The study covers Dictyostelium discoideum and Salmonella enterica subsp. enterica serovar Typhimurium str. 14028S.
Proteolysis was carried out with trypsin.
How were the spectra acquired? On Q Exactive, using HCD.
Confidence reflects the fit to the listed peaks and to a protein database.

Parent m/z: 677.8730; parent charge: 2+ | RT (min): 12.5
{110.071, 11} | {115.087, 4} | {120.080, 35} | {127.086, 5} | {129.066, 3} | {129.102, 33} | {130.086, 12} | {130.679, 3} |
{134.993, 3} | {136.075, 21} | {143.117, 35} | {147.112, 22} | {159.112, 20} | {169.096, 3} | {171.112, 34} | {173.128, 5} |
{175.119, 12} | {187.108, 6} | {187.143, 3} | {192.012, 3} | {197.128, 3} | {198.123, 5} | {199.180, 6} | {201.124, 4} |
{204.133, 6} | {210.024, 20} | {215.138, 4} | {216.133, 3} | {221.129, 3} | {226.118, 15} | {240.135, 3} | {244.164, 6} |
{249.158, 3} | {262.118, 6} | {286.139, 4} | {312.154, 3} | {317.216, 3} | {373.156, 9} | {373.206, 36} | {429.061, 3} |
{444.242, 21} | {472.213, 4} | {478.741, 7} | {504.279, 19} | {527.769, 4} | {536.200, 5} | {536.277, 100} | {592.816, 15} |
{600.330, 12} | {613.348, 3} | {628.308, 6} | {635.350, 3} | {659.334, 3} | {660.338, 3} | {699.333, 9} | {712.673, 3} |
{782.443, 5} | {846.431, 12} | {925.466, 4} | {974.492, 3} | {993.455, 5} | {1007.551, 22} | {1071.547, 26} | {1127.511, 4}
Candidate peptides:
  GILPQM(+15.99)VGVAPEK, 99%
Modified residues: oxidation on M6
Theoretical neutral mass: 1353.7326 Da
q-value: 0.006
From protein: Calcium-binding mitochondrial carrier protein (mcfO, Q54RB9)
Order not fixed by the main ion series: G1-I2, M6-V7, G8-V9, P11-E12
Peak assignments:
147.112  y1
373.206  y3
444.242  y4
600.330  y6
846.431  y8
974.492  y9
1071.547  y10
536.277  y10++
592.816  y11++
171.112  b2
129.102  y1-H2O
130.086  y1-NH3
478.741  y9-H2O++
1007.551  y10-CH4SO
504.279  y10-CH4SO++
527.769  y10-NH3++
143.117  a2
169.096  internal AP
198.123  internal PQ-CO
226.118  internal PQ
628.308  internal PQM(+15.99)VGV